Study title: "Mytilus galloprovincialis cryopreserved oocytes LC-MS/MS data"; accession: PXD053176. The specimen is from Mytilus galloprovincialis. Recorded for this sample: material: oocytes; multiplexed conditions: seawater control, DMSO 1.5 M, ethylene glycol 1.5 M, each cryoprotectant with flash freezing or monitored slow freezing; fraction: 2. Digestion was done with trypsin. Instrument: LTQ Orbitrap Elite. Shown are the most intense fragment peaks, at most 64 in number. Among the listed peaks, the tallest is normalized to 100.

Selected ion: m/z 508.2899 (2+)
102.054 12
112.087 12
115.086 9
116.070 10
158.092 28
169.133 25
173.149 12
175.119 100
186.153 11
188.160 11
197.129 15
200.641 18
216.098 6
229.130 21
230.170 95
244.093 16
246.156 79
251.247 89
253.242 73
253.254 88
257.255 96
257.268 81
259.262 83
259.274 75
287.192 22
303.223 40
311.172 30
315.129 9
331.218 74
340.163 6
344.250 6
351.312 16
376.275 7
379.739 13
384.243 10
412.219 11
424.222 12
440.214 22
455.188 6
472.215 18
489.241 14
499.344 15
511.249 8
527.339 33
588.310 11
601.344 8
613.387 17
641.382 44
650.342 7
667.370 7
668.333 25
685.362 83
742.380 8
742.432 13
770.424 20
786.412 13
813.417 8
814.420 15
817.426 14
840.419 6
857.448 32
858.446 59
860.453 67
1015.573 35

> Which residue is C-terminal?
Arginine (R).

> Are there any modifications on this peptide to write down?
Yes, the peptide has a TMT 6/10/11-plex tag on the N-terminus.

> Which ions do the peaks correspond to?
175.119: y(1) +R, 246.156: y(2) +A, 489.241: y(4) +NE, 588.310: y(5) +V, 685.362: y(6) +P, 331.218: b(1) +[+229.1629]-T, 527.339: b(3) +PV, 641.382: b(4) +N, 770.424: b(5) +E, 158.092: y(1)-17, 229.130: y(2)-17, 472.215: y(4)-17, 668.333: y(6)-17, 303.223: a(1), 499.344: a(3), 613.387: a(4), 742.432: a(5), 1015.573: precursor, 311.172: int(PVN), 315.129: int(NEA), 440.214: int(PVNE), 511.249: int(PVNEA), 102.054: imm. E, 112.087: imm. R-17, 230.170: whole tag

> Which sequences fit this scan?
  [+229.1629]-TPVNEAR [99%]

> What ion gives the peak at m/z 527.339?
m/z 527.339 represents b(3), namely the first 3 residues (TPV), charge 1+.

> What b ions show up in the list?
b1, b3, b4 and b5.

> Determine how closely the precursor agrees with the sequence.
m/z calculated: 508.2903. Resulting error: -0.8 ppm.